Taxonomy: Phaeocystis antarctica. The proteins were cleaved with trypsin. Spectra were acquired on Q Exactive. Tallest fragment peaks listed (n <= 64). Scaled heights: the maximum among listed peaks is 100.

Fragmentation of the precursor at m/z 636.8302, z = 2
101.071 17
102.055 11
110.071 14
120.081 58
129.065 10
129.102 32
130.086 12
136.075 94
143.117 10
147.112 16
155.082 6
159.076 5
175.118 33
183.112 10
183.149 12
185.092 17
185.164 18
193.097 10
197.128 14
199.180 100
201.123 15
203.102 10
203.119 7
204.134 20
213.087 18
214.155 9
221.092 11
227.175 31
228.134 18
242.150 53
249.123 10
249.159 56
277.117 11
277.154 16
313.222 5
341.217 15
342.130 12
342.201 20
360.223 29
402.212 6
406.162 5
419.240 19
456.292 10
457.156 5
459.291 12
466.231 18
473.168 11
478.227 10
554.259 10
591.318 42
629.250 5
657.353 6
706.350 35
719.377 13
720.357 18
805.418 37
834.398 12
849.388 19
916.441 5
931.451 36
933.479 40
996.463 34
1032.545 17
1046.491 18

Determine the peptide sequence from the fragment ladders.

Precursor (2+) at m/z 636.8302: neutral mass 1271.646 Da.

y series read C-terminus first; origin at water plus a proton (19.018):
y1 147.112: +128.094 = K
y2 204.134: +57.022 = G
y? 360.223: +156.089 = possibly R, or G + V
y? 459.291: +99.068 = V
y? 719.377: +260.086 = possibly E + M
y? 834.398: +115.021 = D
y? 931.451: +97.053 = P
Remaining mass between the last y ion and MH+: 341.20 = residues left unassigned

Starting from a proton (1.007), the b series reads from the N-terminus:
b2 227.175: +226.168 = perhaps L/I + L/I
b3 342.201: +115.026 = D

So far the sequence reads <gap 226.168>DPD<gap 260.086>V<gap 156.089>GK, with masses in place of the unread parts.

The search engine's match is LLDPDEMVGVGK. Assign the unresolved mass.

226.168: LL, 226.168 by calculation
260.086: EM, 260.083 by calculation
156.089: GV, 156.090 by calculation
Its calculated mass is 1271.643 Da, and the precursor gives 1271.646.

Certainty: high, 99%
Fragment annotation:
mz,ion
102.055,Imm-E
129.102,y(1)-H2O+
130.086,y(1)-NH3+
147.112,y(1)+
199.180,a(2)+
204.134,y(2)+
227.175,b(2)+
342.130,int(PDE)
342.201,b(3)+
360.223,y(4)+
457.156,int(DPDE)
459.291,y(5)+
466.231,y(9)++
473.168,int(PDEM)
719.377,y(7)+
834.398,y(8)+
931.451,y(9)+